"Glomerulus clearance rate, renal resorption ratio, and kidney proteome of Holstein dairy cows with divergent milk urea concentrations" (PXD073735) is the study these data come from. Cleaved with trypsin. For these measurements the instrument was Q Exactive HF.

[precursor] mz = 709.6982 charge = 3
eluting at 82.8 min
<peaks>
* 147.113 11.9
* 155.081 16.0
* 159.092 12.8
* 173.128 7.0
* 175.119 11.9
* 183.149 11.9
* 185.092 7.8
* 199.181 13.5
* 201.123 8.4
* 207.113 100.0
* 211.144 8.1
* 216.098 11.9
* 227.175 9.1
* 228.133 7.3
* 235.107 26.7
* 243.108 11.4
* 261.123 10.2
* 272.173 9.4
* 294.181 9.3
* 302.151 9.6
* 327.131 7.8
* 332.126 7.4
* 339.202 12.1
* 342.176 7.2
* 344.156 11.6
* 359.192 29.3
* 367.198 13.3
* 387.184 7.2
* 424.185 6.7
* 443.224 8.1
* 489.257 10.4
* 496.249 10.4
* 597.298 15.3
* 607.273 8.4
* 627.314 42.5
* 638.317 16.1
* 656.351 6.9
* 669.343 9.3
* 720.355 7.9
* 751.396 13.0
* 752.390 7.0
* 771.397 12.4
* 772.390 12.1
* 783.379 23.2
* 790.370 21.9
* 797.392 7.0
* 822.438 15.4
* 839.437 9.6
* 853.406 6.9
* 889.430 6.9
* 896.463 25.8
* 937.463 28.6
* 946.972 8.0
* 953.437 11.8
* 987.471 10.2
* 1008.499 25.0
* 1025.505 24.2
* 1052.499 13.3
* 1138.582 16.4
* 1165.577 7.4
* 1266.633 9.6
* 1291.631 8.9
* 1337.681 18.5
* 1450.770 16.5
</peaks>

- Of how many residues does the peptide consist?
  The peptide is 18 residues long.

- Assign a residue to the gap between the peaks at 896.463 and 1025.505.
  Here the gap is 129.042, a match for glutamate (E) with its residue mass of 129.043.

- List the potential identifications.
  - SFTNQVLAQIELWTHPDK: 99%

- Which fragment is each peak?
  207.113 -> a2; 359.192 -> y3; 235.107 -> b2; 896.463 -> y7; 1025.505 -> y8; 783.379 -> y6; 1337.681 -> y11; 1450.770 -> y12; 1138.582 -> y9; 597.298 -> y5; 159.092 -> immonium W; 772.390 -> b7-H2O; 147.113 -> y1; 216.098 -> internal TN; 344.156 -> internal TNQ; 243.108 -> internal NQ; 496.249 -> y4; 839.437 -> y14(2+); 1266.633 -> y10; 669.343 -> y11(2+); 443.224 -> internal TNQV; 228.133 -> internal QV; 342.176 -> internal NQV

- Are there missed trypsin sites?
  Count: 0.